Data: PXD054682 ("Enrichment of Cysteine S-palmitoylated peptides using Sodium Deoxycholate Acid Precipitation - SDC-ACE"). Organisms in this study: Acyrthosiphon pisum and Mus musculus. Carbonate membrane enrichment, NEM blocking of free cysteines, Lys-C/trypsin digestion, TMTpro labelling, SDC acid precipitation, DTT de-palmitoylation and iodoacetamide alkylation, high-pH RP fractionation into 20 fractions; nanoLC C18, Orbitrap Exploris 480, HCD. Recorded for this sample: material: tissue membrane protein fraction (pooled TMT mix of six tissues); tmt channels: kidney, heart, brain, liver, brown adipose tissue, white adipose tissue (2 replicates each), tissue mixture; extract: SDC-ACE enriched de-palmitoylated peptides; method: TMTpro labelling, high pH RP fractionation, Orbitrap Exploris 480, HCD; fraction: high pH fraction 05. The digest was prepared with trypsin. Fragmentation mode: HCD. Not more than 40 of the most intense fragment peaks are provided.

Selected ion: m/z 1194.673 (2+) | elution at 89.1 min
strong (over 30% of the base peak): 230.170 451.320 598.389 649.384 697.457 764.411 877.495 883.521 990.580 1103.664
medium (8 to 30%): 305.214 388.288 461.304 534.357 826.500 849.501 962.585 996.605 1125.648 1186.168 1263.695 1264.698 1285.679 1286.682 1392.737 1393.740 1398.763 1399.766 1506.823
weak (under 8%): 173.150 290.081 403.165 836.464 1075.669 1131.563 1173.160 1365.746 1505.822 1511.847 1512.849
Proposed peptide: TK[TMTpro]DDIIIC[Carbamidomethyl]EIGEVFK[TMTpro]
Confidence in the match: 99%
Next best: none close
Modified residues: a TMTpro tag on K2, carbamidomethylation on C8 and a TMTpro tag on K15
Chemical formula: C95[13C]14H180N20[15N]4O32S
Explained intensity: 90%
Cleavages seen: 13 of 14
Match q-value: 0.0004
From protein: Sorting and assembly machinery component 50 homolog (Samm50, Q8BGH2)
Ion assignments: 764.411 b(4) | 990.580 b(6) | 598.389 y(2) | 451.320 y(1) | 877.495 b(5) | 883.521 y(5) | 1103.664 b(7) | 697.457 y(3) | 649.384 b(3) | 1286.682 y(8) isotope | 1393.740 b(9) isotope | 1285.679 y(8) | 996.605 y(6) | 305.214 whole tag | 1399.766 y(9) isotope | 534.357 b(2) | 1392.737 b(9) | 1186.168 parent-17^2+ | 849.501 a(5) | 962.585 a(6) | 1398.763 y(9) | 826.500 y(4) | 1506.823 b(10) isotope | 1264.698 b(8) isotope | 1125.648 y(7) | 1263.695 b(8) | 1505.822 b(10) | 403.165 internal IC[Carbamidomethyl]E | 290.081 internal C[Carbamidomethyl]E | 1075.669 a(7) | 1511.847 y(10)